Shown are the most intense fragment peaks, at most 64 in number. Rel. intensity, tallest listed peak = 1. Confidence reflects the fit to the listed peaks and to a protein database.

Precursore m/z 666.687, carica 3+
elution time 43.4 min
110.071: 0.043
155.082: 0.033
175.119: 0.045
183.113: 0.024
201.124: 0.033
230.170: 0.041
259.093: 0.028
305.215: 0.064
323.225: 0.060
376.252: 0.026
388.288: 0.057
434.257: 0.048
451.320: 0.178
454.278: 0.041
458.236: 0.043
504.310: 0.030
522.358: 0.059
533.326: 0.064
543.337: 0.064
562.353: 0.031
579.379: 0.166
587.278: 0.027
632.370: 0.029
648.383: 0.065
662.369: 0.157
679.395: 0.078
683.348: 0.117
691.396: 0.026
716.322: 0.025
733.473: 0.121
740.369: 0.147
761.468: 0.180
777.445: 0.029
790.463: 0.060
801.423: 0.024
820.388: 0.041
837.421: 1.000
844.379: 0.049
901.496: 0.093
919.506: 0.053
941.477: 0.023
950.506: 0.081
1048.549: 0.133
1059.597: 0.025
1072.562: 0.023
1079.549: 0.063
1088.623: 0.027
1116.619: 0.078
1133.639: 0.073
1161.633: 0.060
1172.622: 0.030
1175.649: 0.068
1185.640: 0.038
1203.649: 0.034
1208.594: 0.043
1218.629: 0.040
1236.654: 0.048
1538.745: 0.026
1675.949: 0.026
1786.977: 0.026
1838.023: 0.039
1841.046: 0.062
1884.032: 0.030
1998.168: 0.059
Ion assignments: {"175.119": "y1 +R", "458.236": "y4 +GPE", "683.348": "y6 +PQ", "740.369": "y7 +G", "837.421": "y8 +P", "950.506": "y9 +L", "1079.549": "y10 +E", "1208.594": "y11 +E", "790.463": "b4", "919.506": "b5 +E", "1048.549": "b6 +E", "1161.633": "b7 +L", "820.388": "y8-NH3", "901.496": "b5-H2O", "201.124": "a2", "1133.639": "a7", "155.082": "internal-PG", "259.093": "internal-EE", "562.353": "internal-EK(tmtpro)", "691.396": "internal-EK(tmtpro)E", "305.215": "tag ion"}
Candidate: EVEK(tmtpro)EELPGPQGPER (prob. 99%)
Mods: a TMTpro tag on K4 | Formula: C80[13C]7H141N21[15N]2O30 | Theoretical neutral mass: 1997.0390 Da | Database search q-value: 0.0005 | Measured neutral mass: 1997.039 Da

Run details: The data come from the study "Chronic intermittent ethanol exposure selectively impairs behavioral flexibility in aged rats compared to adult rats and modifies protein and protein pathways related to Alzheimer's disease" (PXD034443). The specimen is from Rattus norvegicus. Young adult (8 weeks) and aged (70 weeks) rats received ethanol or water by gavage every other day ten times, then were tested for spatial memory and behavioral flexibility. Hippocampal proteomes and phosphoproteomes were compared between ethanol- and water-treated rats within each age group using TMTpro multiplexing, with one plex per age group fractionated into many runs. Conditions of this sample: material: hippocampus; time: young adult (8 weeks old at start); tmt mix: ethanol gavage and water gavage rats; fraction: 1. The proteins were cleaved with trypsin. Spectra were acquired on Q Exactive HF.